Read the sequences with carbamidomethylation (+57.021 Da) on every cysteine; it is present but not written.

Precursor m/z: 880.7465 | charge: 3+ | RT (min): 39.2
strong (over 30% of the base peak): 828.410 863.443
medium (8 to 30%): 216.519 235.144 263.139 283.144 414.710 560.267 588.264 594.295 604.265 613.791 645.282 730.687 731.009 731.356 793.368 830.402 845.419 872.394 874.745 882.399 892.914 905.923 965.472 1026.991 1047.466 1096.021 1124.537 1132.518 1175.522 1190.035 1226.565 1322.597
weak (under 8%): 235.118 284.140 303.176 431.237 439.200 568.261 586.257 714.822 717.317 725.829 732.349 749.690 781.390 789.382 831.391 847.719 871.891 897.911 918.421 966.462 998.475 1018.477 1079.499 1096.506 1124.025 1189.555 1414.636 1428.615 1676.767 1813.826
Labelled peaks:
  303.176 y3
  431.237 y4
  594.295 y5
  731.356 y6
  828.410 y7
  414.710 y7++
  965.472 y8
  1079.499 y9
  1226.565 y10
  613.791 y10++
  1428.615 y12
  714.822 y12++
  905.923 y15++
  998.475 y17++
  1026.991 y18++
  1124.025 y20++
  749.690 y20+++
  1189.555 y21++
  793.368 y21+++
  847.719 y22+++
  263.139 b2
  588.264 b5
  645.282 b6
  830.402 b8
  1414.636 b13
  1018.477 y18-NH3++
  1096.506 b10-NH3
  897.911 b16-H2O++
  235.144 a2
  560.267 a5
  874.745 p-H2O+++
  235.118 HP internal
  284.140 PW internal
Interpretation: VYMGHGGKPWVSDFNHPHYQAGR
Reliability: 0.99
Modified residues: none | Backbone bonds with an ion: 15 of 22 | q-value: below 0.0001 | Protein match: Cytosolic non-specific dipeptidase (Cndp2, Q9D1A2) | Position in protein: 376-398 | Organism: Mus musculus
Further peaks fit a co-eluting peptide: YFQFQEEGKEGENR [z=2] - b3 439.200, y5 604.265, y7 789.382, y8 918.421, y9 1047.466, y10 1175.522, y11 1322.597

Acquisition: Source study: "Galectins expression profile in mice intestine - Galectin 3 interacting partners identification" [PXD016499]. The analysed material came from Mus musculus. Conditions of this sample: strain: C57BL/6; material: jejunum enterocytes. For digestion, trypsin was used. Fragmentation: HCD.